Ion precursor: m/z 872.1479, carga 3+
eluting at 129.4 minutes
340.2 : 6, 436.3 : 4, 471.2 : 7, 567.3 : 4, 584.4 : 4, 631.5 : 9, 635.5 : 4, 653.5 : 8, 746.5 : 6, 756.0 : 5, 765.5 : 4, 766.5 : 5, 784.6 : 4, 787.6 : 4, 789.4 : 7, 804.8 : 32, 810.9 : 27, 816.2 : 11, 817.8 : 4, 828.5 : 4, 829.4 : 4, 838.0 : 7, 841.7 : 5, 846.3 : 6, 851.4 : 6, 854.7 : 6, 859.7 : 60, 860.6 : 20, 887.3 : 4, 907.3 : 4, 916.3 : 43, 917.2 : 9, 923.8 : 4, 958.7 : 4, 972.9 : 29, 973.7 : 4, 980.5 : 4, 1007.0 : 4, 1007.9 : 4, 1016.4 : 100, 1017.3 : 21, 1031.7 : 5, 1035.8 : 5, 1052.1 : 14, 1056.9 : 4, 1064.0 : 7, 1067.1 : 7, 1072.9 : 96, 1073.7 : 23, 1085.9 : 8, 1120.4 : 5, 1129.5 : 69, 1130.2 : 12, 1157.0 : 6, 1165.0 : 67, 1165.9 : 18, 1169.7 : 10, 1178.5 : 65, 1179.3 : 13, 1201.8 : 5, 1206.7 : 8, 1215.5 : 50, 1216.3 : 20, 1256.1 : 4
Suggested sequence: NATALISLLSTNVDKDVIDAGKDLK 0.99
Matched intensity: 69%
Backbone bonds with an ion: 15 of 24
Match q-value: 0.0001
Source protein: Putative 2-hydroxyacid dehydrogenase SAV2305 (SAV2305, Q99RW8)
Protein positions: 44-68
Taxon: Staphylococcus aureus
Peak labels: y19++ (1016.4) | y20++ (1072.9) | y21++ (1129.5) | y22++ (1165.0) | b23++ (1178.5) | y8 (859.7) | y23++ (1215.5) | y17++ (916.3) | y18++ (972.9) | y23+++ (810.9) | y8 M+1 (860.6) | y15++ (816.2) | y6 (631.5) | b11 (1085.9) | b7-H2O (653.5) | y23-H2O++ or y23-NH3++ (1206.7) | y7 (746.5) | b4-H2O (340.2) | y11 (1201.8) | b8-H2O (766.5) | y9 (958.7) | b8 (784.6) | y14++ (765.5) | b6 (584.4)

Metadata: Species sampled: Staphylococcus aureus subsp. aureus str. Newman. The enzyme used for digestion was trypsin. Fragmentation mode: CID. The fragment scans are low resolution (about ±0.5 m/z).